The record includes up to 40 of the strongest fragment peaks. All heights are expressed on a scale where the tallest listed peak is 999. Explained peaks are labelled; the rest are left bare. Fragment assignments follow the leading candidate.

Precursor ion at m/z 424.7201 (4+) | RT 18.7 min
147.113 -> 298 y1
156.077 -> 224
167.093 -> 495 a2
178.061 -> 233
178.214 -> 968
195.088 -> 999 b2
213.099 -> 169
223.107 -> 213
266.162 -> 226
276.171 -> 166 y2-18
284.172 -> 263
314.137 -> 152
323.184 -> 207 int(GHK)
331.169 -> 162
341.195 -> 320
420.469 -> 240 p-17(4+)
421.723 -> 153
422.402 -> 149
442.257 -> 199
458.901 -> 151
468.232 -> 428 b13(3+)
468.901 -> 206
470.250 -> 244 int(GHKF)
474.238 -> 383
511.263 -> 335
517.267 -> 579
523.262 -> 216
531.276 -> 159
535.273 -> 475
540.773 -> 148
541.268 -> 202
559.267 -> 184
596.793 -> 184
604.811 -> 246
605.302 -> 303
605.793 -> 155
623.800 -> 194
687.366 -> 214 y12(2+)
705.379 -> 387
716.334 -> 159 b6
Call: GHQQQHGLGHGHKFK, probability 90%
Calculated mass: 1694.8502 Da
Precursor error: +0.6 ppm
Explained intensity: 30%
Cleavages seen: 5 of 14
Protein: Cystatin kininogen-type domain-containing protein (KNG1, G7MK69)
Location: 464-478
Protein's organism: Macaca mulatta
Measured neutral mass: 1694.851 Da

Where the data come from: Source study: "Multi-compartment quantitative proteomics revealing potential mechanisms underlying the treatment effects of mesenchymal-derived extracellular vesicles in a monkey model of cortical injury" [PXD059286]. Species sampled: Macaca mulatta. Conditions of this sample: material: depleted plasma; health: cortical injury of primary motor cortex; time: 14 days after injury (before second infusion). Digestion of the proteins employed trypsin. Fragmentation: HCD; instrument: Orbitrap Fusion Lumos.